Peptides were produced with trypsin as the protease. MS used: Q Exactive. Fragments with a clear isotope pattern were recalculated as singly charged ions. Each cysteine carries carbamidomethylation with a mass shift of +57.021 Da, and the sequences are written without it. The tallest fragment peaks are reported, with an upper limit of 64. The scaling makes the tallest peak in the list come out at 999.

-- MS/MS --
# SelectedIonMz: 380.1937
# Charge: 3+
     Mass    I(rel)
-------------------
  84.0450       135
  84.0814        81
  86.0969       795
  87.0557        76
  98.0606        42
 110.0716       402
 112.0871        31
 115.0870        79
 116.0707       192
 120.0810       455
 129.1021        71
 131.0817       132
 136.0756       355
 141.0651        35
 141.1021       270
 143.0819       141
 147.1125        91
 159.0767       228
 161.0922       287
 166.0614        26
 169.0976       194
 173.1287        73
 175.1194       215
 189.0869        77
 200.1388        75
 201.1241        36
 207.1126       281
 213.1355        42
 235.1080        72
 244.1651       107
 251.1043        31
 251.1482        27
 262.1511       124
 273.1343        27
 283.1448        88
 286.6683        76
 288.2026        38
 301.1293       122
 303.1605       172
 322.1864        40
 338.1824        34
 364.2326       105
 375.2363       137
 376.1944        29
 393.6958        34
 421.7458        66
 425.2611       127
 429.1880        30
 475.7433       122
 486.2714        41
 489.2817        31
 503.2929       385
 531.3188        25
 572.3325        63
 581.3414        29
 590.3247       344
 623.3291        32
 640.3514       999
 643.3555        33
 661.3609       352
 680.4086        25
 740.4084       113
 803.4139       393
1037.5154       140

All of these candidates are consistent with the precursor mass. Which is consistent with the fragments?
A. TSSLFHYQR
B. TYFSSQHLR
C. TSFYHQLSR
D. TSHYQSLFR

The answer is C, TSFYHQLSR. Ion matches (b and y): 4 for A, 6 for B, 9 for C and 5 for D.

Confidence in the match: 99%
Fragment ions: y1 = 175.1194, y2 = 262.1511, y3 = 375.2363, y4 = 503.2929, y5 = 640.3514, y6 = 803.4139, y7 2+ = 475.7433, y8 = 1037.5154, b2 = 189.0869, y4-NH3 = 486.2714, y5-NH3 = 623.3291, y6-NH3 2+ = 393.6958, a2 = 161.0922, internal LS-CO = 173.1287, internal LS = 201.1241, internal SF-CO = 207.1126, internal SF = 235.1080, internal YH-CO = 273.1343, internal YH = 301.1293, internal YHQ = 429.1880, immonium Q-NH3 = 84.0450, immonium L/I = 86.0969, immonium H = 110.0716, immonium R-NH3 = 112.0871, immonium F = 120.0810, immonium Y = 136.0756